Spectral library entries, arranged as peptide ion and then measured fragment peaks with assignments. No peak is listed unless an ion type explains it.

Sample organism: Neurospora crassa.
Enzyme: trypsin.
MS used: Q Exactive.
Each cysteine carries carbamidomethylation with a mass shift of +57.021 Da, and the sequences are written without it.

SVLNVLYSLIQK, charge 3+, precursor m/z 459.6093
101.0710 / 67 [immonium Q]
129.1020 / 218 [y1-H2O]
130.0860 / 67 [y1-NH3]
136.0760 / 999 [immonium Y]
147.1130 / 161 [y1]
159.1130 / 922 [a2]
183.1140 / 114 [internal-SL-H2O]
186.1230 / 127 [internal-NV-CO]
187.1080 / 447 [b2]
201.1230 / 495 [internal-SL]
214.1180 / 74 [internal-NV]
228.1340 / 647 [internal-LN]
242.1490 / 209 [internal-IQ]
257.1600 / 358 [y2-H2O]
258.1440 / 553 [y2-NH3]
275.1710 / 355 [y2]
282.1810 / 166 [b3-H2O]
300.1910 / 182 [b3]
327.2020 / 280 [internal-VLN]
346.1760 / 394 [internal-LYS-H2O]
364.1840 / 158 [internal-LYS]
388.2540 / 253 [y3]
396.2220 / 160 [b4-H2O]
414.2340 / 280 [b4]
495.2900 / 66 [b5-H2O]
496.2770 / 146 [b5-NH3]
501.3380 / 166 [y4]
513.3050 / 309 [b5]
588.3730 / 334 [y5]
751.4340 / 458 [y6]
How sure: confident

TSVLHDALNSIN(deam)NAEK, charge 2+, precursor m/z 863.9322
102.0550 / 322 [immonium E]
110.0720 / 999 [immonium H]
129.1020 / 821 [y1-H2O]
130.0860 / 493 [y1-NH3]
147.1130 / 822 [y1]
187.0710 / 177 [internal-DA]
189.0870 / 208 [b2]
251.1500 / 238 [internal-LH]
253.0930 / 424 [internal-HD]
258.1450 / 355 [y2-H2O]
270.1440 / 850 [b3-H2O]
276.1540 / 194 [y2]
288.1550 / 312 [b3]
301.1140 / 206 [internal-N(deam)NA]
347.1920 / 278 [y3]
461.2360 / 768 [y4]
559.2390 / 204 [y5-NH3]
576.2620 / 946 [y5]
653.3250 / 322 [b6]
663.8230 / 181 [y12^2]
724.3590 / 311 [b7]
776.3730 / 177 [y7]
837.4470 / 181 [b8]
890.4160 / 233 [y8]
1020.5060 / 290 [b10-H2O]
1074.5490 / 208 [y10]
1189.5690 / 359 [y11]
How sure: fairly confident
Competing matches: TSVLHDALNSINN(deam)AEK [doubtful]